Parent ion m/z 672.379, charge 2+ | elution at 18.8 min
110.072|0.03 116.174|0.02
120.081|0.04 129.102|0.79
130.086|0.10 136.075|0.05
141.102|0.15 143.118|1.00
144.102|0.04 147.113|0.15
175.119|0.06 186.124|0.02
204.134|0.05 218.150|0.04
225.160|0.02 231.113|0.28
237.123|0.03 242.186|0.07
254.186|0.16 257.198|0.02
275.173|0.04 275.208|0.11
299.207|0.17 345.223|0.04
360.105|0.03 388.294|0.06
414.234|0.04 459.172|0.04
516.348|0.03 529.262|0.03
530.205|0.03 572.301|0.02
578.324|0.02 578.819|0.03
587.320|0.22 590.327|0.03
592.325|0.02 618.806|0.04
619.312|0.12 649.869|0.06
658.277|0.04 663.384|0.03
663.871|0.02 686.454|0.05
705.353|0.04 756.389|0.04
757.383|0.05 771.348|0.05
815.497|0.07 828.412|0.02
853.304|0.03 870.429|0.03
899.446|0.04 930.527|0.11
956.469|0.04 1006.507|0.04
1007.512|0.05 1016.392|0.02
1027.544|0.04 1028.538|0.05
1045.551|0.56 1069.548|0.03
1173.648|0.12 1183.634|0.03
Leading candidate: (cam)-LKDDEVAQLKK
Confidence: 55%
Observed mass: 1342.743 Da
Fragment assignments: 129.102 -> y1-H2O | 130.086 -> y1-NH3 | 143.118 -> a1 | 147.113 -> y1 | 242.186 -> internal LK | 257.198 -> y2-H2O | 275.208 -> y2 | 299.207 -> b2 | 360.105 -> internal DDE | 388.294 -> y3 | 414.234 -> b3 | 459.172 -> internal DDEV | 516.348 -> y4 | 529.262 -> b4 | 578.324 -> y10-H2O^2+ | 578.819 -> y10-NH3^2+ | 587.320 -> y10^2+ | 590.327 -> b10-H2O^2+ | 663.384 -> parent-H2O^2+ | 663.871 -> parent-NH3^2+ | 686.454 -> y6 | 757.383 -> b6 | 815.497 -> y7 | 828.412 -> b7 | 930.527 -> y8 | 956.469 -> b8 | 1027.544 -> y9-H2O | 1028.538 -> y9-NH3 | 1045.551 -> y9 | 1069.548 -> b9 | 1173.648 -> y10

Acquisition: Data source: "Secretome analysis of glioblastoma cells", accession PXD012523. The biological material was derived from Homo sapiens. Conditioned medium filtered and concentrated (10 kDa), ethanol-precipitated, trypsin in-solution digest, SPE desalting; 1 µg peptide on nano-RSLC C18 50 cm, 180 min gradient, Q Exactive Plus, DDA top15 HCD. Sample conditions: strain: LN308 glioblastoma cell line; material: conditioned medium (secretome); medium: serum-free DMEM; extract: ethanol-precipitated proteins, tryptic digest. Peptides were generated by digestion with trypsin. Spectra were acquired by HCD fragmentation.